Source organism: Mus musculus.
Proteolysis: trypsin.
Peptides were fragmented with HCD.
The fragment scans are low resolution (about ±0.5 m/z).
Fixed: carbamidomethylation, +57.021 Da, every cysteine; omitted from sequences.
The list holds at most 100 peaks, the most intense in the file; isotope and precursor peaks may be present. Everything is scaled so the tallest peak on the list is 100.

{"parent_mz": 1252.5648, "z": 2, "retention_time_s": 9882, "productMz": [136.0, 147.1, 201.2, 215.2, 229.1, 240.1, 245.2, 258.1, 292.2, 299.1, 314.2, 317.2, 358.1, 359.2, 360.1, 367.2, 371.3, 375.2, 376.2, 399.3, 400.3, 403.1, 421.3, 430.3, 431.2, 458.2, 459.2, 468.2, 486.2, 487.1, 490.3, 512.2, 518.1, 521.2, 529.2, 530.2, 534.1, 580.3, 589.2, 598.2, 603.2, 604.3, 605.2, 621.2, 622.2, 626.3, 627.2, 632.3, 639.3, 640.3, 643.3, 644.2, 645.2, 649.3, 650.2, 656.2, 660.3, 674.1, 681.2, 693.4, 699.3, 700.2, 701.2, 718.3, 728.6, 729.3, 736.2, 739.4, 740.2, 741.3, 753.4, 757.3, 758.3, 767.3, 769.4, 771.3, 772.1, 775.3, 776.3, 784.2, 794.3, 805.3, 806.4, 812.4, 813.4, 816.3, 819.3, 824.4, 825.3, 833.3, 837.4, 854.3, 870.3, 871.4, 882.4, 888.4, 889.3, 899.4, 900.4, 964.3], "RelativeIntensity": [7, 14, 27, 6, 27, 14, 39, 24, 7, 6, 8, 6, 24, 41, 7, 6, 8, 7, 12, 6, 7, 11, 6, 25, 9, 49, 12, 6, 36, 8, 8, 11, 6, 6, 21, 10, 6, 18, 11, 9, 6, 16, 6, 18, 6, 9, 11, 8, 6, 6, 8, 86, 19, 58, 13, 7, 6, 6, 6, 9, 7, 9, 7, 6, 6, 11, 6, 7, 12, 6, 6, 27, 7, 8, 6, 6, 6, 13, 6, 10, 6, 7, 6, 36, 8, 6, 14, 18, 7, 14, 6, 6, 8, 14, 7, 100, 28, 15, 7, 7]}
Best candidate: DIEQYYSTQIDEMPM(ox)NVADLI [very likely, 90%]; or DIEQYYSTQIDEM(ox)PMNVADLI [long shot, 5%]
Molecular formula: C108H166N24O40S2
Monoisotopic mass: 2503.1135 Da
Precursor error: +0.6 ppm
Share of listed intensity explained: 48%
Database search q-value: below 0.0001
Source protein: Eukaryotic initiation factor 4A-III (Eif4a3, Q91VC3)
Protein positions: 391-411
Measured neutral mass: 2503.115 Da
Residues whose order the peaks leave open: D1-I2, T8-M13, P14-M15, N16-V17, A18-D19
Annotated peaks for the first candidate:
136.0: imm Y
201.2: a2
229.1: b2
245.2: y2
358.1: b3
431.2: y4
458.2: a4
468.2: b4-H2O
486.2: b4
487.1: b4 isotope
621.2: a5
632.3: b5-NH3
644.2: y6
645.2: y6 isotope
649.3: b5
650.2: b5 isotope
794.3: b6-H2O
812.4: b6
813.4: b6 isotope
871.4: a7
882.4: b7-NH3
888.4: y8
889.3: y8 isotope
899.4: b7
900.4: b7 isotope